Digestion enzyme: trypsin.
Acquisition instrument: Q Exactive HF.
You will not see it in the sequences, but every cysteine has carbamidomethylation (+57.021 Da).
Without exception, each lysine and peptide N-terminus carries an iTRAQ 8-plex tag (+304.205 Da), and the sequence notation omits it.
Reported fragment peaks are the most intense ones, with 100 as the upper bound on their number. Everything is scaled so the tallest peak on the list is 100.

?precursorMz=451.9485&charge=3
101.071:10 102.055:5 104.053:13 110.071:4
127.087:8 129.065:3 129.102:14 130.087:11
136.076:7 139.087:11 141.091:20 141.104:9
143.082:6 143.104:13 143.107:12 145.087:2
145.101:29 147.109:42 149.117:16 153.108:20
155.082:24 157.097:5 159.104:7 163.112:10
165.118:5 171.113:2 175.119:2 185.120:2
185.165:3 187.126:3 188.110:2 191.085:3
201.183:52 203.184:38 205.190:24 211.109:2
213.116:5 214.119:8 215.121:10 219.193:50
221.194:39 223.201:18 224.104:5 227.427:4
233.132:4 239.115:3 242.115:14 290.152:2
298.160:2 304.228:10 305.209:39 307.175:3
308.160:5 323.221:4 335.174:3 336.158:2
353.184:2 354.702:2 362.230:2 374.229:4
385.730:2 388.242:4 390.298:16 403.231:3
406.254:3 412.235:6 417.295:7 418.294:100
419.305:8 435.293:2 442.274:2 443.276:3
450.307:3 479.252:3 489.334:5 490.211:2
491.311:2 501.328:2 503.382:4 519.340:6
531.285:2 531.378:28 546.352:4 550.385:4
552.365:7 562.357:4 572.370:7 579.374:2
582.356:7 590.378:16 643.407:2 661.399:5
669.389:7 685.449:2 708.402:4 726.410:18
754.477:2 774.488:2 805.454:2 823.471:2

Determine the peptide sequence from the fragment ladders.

Since the precursor at m/z 451.9485 has charge 3+, its neutral mass is 1352.824 Da.

y series, C-terminal residue first, counted from water plus a proton (19.018):
y2 582.356: +563.338 = a gap that may be K(+304.21) + M (this step gives no order)
y3 669.389: +87.033 = S
y4 726.410: +57.021 = G
Mass difference, last y ion to MH+: 627.42 = a gap of unknown composition

The b ions, taken from the N-terminus, build up from a proton (1.007):
b1 418.294: +417.287 = L/I with the terminal +304.21
b2 531.378: +113.084 = L/I
b4 685.449: +154.071 = a gap that may be G + P (this step gives no order)
Whole peptide (MH+, less water) minus the last b ion: 650.37 = a gap of unknown composition

Between the cleavages of b 531.378 and y 726.410, by the precursor mass: 97.05 = P

That gives LLPGS<gap 563.338>; these steps do not settle the rest. Read L as L or I.

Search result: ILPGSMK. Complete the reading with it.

MK(itraq8) weighs 563.341, for the gap of 563.338.
Its calculated mass is 1352.831 Da, and the precursor gives 1352.824.

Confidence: 95%
Ions assigned: 104.053 (Imm-M), 224.104 (internal-PGS-H2O), 242.115 (internal-PGS), 305.209 (tag ion), 354.702 (y4-H2O++), 390.298 (a1), 403.231 (y5-H2O++), 412.235 (y5++), 418.294 (b1), 503.382 (a2), 531.378 (b2), 582.356 (y2), 669.389 (y3), 685.449 (b4), 708.402 (y4-H2O), 726.410 (y4), 754.477 (b5-H2O), 805.454 (y5-H2O)